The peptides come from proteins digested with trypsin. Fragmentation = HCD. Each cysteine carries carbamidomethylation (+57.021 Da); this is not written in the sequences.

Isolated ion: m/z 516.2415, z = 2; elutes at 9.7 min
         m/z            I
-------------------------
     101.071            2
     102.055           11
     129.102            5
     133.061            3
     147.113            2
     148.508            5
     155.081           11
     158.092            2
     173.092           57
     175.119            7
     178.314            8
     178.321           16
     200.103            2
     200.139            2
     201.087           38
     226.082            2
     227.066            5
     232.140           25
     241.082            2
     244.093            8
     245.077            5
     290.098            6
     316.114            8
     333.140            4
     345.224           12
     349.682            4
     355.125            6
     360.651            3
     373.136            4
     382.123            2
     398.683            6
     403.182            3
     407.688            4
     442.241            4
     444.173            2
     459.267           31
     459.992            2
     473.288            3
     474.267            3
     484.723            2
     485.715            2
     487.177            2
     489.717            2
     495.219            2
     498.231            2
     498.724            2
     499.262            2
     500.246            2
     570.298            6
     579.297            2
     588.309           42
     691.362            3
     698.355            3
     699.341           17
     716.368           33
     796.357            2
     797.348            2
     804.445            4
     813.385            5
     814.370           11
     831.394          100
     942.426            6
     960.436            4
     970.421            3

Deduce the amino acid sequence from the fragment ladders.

The precursor, m/z 516.2415 with charge state 2+, has neutral mass 1030.468 Da.

Reading from the C-terminal end, the y series starts at water plus a proton (19.018):
y1 175.119: +156.101 = R
y2 232.140: +57.021 = G
y3 345.224: +113.084 = L/I
y4 459.267: +114.043 = N
y5 588.309: +129.042 = E
y6 716.368: +128.059 = Q
y7 831.394: +115.026 = D
y8 960.436: +129.042 = E
From the last y ion to the whole peptide (MH+): 71.04 = A

b-ion ladder, read starting at the N-terminus, from a single proton (1.007):
b2 201.087: +200.080 = possibly A + E (order not shown)
b3 316.114: +115.027 = D
b4 444.173: +128.059 = Q

The match is AEDQENLGR (calculated mass 1030.468 Da). The ladders do not distinguish L from I.

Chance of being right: 0.99
Ions assigned: 175.12 is y1, 232.14 is y2, 345.22 is y3, 459.27 is y4, 588.31 is y5, 716.37 is y6, 831.39 is y7, 960.44 is y8, 201.09 is b2, 316.11 is b3, 444.17 is b4, 158.09 is y1-NH3, 442.24 is y4-NH3, 570.30 is y5-H2O, 698.36 is y6-H2O, 699.34 is y6-NH3, 349.68 is y6-H2O 2+, 813.39 is y7-H2O, 814.37 is y7-NH3, 407.69 is y7-NH3 2+, 942.43 is y8-H2O, 173.09 is a2, 227.07 is internal ED-H2O, 244.09 is internal DQ, 245.08 is internal ED, 355.13 is internal EDQ-H2O, 373.14 is internal EDQ, 487.18 is internal DQEN, 101.07 is imm(Q), 102.06 is imm(E)